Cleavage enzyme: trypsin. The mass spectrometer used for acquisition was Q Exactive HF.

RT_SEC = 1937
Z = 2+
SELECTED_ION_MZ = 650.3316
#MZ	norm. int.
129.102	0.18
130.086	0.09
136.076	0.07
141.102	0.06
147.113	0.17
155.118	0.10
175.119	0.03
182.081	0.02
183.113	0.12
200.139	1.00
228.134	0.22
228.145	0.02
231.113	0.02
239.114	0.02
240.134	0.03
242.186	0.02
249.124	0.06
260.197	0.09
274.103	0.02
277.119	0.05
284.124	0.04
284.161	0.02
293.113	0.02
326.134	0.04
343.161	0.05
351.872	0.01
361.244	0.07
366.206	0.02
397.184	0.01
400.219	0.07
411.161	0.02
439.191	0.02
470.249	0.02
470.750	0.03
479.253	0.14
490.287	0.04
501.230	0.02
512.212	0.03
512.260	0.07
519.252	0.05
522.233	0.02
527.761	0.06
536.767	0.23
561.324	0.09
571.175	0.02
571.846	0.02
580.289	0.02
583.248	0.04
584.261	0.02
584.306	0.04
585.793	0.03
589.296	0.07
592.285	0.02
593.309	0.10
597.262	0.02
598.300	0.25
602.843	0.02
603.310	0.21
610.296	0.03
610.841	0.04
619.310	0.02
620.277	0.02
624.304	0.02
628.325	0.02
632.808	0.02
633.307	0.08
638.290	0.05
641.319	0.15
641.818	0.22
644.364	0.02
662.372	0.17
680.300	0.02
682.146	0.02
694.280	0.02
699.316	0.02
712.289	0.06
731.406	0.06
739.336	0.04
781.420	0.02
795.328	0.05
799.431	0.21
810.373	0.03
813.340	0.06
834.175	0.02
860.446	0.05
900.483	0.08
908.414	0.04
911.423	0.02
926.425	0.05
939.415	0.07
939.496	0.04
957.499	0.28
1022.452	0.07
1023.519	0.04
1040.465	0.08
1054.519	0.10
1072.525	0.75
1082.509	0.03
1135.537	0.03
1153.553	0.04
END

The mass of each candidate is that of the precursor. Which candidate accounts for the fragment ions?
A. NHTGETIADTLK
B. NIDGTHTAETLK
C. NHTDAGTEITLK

Best fit: B
b and y ions matched in the spectrum: 7 for A, 23 for B and 7 for C.

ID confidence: confident, 99%
Peak labels: 129.102 (y1-H2O), 130.086 (y1-NH3), 147.113 (y1), 200.139 (a2), 228.134 (b2), 239.114 (int TH), 242.186 (y2-H2O), 260.197 (y2), 274.103 (int DGT), 326.134 (b3-NH3), 343.161 (b3), 361.244 (y3), 397.184 (int GTHT), 400.219 (y7^2+), 411.161 (int DGTH), 439.191 (int HTAE), 470.249 (y9-H2O^2+), 479.253 (y9^2+), 490.287 (y4), 501.230 (b5), 527.761 (y10-H2O^2+), 536.767 (y10^2+), 561.324 (y5), 584.306 (y11-H2O^2+), 593.309 (y11^2+), 610.296 (a6), 620.277 (b6-H2O), 638.290 (b6), 641.319 (p-H2O^2+), 641.818 (p-NH3^2+), 644.364 (y6-H2O), 662.372 (y6), 739.336 (b7), 781.420 (y7-H2O), 799.431 (y7), 810.373 (b8), 900.483 (y8), 911.423 (a9), 939.415 (b9), 939.496 (y9-H2O), 957.499 (y9), 1022.452 (b10-H2O), 1040.465 (b10), 1054.519 (y10-H2O), 1072.525 (y10), 1135.537 (b11-H2O), 1153.553 (b11)